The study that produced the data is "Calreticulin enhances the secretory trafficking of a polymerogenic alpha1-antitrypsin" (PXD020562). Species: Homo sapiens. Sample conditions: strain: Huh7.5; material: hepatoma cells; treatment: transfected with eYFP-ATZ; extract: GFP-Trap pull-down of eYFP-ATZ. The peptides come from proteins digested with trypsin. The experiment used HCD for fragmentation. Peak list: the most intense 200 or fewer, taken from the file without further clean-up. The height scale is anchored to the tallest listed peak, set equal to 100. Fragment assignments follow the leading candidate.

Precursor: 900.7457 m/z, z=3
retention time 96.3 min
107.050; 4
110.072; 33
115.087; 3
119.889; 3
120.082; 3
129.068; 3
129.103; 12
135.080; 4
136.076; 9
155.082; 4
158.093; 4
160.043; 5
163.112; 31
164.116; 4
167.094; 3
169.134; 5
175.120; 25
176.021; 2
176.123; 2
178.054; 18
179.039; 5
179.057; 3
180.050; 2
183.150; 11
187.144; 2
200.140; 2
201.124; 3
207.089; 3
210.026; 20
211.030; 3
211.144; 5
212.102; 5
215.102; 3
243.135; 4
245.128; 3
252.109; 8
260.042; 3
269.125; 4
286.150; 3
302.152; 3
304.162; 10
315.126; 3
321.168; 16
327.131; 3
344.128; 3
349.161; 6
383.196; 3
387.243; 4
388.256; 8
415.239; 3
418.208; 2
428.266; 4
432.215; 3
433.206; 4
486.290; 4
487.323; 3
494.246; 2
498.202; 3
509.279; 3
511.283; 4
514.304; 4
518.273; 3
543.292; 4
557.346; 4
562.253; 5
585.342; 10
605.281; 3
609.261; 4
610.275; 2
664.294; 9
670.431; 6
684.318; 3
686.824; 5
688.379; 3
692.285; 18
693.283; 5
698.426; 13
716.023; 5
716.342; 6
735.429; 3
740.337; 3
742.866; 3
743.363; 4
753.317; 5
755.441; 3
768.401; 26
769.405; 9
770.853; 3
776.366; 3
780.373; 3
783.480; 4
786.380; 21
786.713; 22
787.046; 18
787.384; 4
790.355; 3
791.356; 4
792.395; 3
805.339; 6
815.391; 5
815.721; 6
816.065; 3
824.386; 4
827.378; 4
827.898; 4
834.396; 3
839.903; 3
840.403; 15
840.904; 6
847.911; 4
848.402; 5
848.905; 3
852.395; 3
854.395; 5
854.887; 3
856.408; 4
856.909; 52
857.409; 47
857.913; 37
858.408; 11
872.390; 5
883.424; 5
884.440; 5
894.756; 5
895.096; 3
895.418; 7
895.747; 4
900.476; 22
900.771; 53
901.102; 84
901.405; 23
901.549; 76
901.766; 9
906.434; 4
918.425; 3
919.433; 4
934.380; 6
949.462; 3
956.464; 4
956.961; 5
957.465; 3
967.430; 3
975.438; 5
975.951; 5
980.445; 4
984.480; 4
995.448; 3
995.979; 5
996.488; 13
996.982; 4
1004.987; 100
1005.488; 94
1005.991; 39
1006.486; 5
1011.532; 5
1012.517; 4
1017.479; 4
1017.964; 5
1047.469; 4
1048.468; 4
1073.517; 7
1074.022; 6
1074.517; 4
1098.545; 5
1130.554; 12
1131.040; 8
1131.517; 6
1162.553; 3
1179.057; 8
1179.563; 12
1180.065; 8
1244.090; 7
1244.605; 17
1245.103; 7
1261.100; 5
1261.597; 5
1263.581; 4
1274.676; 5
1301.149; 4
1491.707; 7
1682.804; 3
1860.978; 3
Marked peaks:
175.120,y1+ +R
304.162,y2+ +E
433.206,y3+ +E
562.253,y4+ +E
805.339,y6+ +NE
934.380,y7+ +E
1047.469,y8+ +L
1491.707,y12+
956.464,y15++ +TYR
1004.987,y16++ +P
1073.517,y17++ +H
1130.554,y19++ +GG
1179.057,y20++ +P
786.380,y20+++
344.128,b3+ +C[Pyro-carbamidomethyl]LS
498.202,b5+ +PG
692.285,b7+ +GH
605.281,b11++
770.853,b14++ +PAY
1263.581,b22++
158.093,y1-NH3+
286.150,y2-H2O+
815.391,y13-H2O++
995.979,y16-H2O++
872.390,b9-H2O+
996.488,b18-H2O++
664.294,a7+
894.756,parent-H2O+++
212.102,int PGG
252.109,int GGH
349.161,int PGGH
518.273,int PTYR
110.072,H immonium
136.076,Y immonium
176.123,y1+ M+1
693.283,b7+ M+1
786.713,y20+++ M+1
787.046,y20+++ M+2
787.384,y20+++ M+3
895.096,parent-H2O+++ M+1
956.961,y15++ M+1
957.465,y15++ M+2
996.982,b18-H2O++ M+1
1005.488,y16++ M+1
1005.991,y16++ M+2
1006.486,y16++ M+3
1048.468,y8+ M+1
1074.022,y17++ M+1
1074.517,y17++ M+2
1179.563,y20++ M+1
1180.065,y20++ M+2
Peptide candidates:
- C[Pyro-carbamidomethyl]LSPGGHPTYRPAYLLENEEEER, probability 0.70